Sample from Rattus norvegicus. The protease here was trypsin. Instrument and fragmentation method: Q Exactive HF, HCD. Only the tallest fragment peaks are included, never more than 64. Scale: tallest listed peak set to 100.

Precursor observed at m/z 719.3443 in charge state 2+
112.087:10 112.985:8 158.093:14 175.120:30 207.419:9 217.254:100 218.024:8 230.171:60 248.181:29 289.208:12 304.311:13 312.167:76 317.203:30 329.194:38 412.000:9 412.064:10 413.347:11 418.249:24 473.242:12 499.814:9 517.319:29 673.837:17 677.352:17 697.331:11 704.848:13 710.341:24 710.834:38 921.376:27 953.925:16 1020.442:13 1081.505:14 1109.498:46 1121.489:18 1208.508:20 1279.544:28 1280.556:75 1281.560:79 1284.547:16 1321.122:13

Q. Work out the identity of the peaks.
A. 175.12 -> y1; 329.19 -> y3; 473.24 -> y5; 921.38 -> y8; 1020.44 -> y9; 1121.49 -> y10; 317.20 -> b1; 418.25 -> b2; 517.32 -> b3; 677.35 -> b4; 1109.50 -> b8; 158.09 -> y1-17; 312.17 -> y3-17; 289.21 -> a1; 1081.51 -> a8; 710.34 -> precursor-18^2; 710.83 -> precursor-17^2; 112.09 -> immonium R-17; 230.17 -> intact tag

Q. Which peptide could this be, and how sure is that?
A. [+229.1629]-STVC[+57.0215]C[+57.0215]QGSPGR
Match confidence: near certain, 99%

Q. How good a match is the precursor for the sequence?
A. Error +2.6 ppm vs. calculated m/z 719.3424.

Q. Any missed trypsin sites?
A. Missed sites: 0.

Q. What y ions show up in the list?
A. y1, y3, y5, y8, y9 and y10.

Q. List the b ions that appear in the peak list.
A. b1, b2, b3, b4 and b8.